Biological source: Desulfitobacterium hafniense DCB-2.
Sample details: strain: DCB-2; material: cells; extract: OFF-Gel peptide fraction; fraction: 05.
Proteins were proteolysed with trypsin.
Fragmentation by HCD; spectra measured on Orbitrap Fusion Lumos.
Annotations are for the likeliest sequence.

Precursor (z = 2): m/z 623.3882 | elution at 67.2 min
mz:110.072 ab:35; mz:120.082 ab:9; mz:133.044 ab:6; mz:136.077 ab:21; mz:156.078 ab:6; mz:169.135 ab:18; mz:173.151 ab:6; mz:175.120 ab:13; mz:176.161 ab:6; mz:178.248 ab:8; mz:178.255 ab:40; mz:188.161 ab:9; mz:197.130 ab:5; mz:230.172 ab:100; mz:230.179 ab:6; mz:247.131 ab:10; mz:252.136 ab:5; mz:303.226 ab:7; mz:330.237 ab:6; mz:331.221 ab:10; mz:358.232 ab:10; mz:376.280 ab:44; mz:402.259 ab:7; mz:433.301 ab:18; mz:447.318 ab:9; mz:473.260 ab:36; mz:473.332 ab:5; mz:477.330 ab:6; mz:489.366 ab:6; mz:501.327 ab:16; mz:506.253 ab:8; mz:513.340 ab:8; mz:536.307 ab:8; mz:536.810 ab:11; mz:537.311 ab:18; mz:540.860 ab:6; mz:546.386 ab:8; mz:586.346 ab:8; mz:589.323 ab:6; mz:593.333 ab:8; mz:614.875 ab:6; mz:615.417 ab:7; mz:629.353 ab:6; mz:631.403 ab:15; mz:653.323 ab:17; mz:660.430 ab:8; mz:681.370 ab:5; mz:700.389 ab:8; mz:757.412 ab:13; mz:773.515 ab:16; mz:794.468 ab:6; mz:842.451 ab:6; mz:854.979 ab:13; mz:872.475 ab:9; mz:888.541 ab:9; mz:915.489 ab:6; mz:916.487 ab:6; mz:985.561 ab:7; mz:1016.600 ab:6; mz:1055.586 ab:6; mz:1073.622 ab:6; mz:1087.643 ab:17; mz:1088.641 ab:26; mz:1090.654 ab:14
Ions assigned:
376.280  y1
489.366  y2
546.386  y3
660.430  y4
773.515  y5
888.541  y6
358.232  b1
473.260  b2
586.346  b3
700.389  b4
757.412  b5
330.237  a1
614.875  parent-NH3^2+
230.172  cleaved tag
Putative peptide: [TMT6plex]-QDINGIK[TMT6plex]
Match probability: 0.98
Molecular formula: C49[13C]8H98N12[15N]2O16; Error: +10.0 ppm; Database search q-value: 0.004; Protein: Uncharacterized protein (Dhaf_4444, B8FVP7); Organism: Desulfitobacterium hafniense; Observed mass: 1244.762 Da